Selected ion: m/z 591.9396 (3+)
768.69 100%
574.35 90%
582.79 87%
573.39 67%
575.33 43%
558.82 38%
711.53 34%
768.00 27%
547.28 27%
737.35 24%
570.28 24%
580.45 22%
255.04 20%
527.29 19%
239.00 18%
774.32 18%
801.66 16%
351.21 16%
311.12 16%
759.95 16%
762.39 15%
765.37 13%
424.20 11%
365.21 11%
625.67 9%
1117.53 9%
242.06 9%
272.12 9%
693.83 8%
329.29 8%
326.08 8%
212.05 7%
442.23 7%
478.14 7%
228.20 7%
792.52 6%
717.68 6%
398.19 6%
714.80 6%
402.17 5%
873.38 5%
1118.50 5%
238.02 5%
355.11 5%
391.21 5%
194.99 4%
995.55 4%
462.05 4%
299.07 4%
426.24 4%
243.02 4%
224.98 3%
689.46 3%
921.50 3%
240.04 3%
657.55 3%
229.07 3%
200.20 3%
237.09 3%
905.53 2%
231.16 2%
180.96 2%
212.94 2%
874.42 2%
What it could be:
1. THNGDK(+4.03)PFVC(+57.02)SEC(+57.02)GR(+6.02) (confident, 99%)
Modifications: a SILAC label on K6, carbamidomethylation on C10, carbamidomethylation on C13 and a heavy SILAC label on R15
Formula: C65[13C]6H106[2H]4N24O25S2
Calculated mass: 1772.7968 Da
Precursor error: +0.1 ppm
Intensity explained: 25%
Bonds covered: 10 of 14
Species: Homo sapiens
Neutral mass: 1772.797 Da
Stretches of unproven order: T1-H2, G4-D5, P7-F8, C10-S11
What each peak is:
* 180.96 = y1
* 238.02 = y2
* 239.00 = b2
* 329.29 = b6 2+
* 398.19 = y3
* 527.29 = y4
* 625.67 = y10 2+
* 711.53 = y12 2+
* 768.69 = y13 2+ or b13 2+
* 774.32 = y6
* 873.38 = y7
* 874.42 = y7 iso1
* 1117.53 = y9
* 1118.50 = y9 iso1

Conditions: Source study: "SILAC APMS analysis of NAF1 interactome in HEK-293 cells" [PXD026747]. The sample was obtained from Homo sapiens. Affinity purification of GFP-tagged H/ACA RNP proteins (NAF1, NHP2, GAR1) from inducible HEK293 cells with SILAC labelling against control cells without the tagged protein. The aim is to map the interactome and the assembly intermediates of box H/ACA RNPs. Experimental condition: strain: Flp-In T-REx 293; material: cells; time: 3 h induction. For digestion, trypsin was used. Measured on LTQ Orbitrap Elite. Fragment m/z values are accurate only to about 0.5.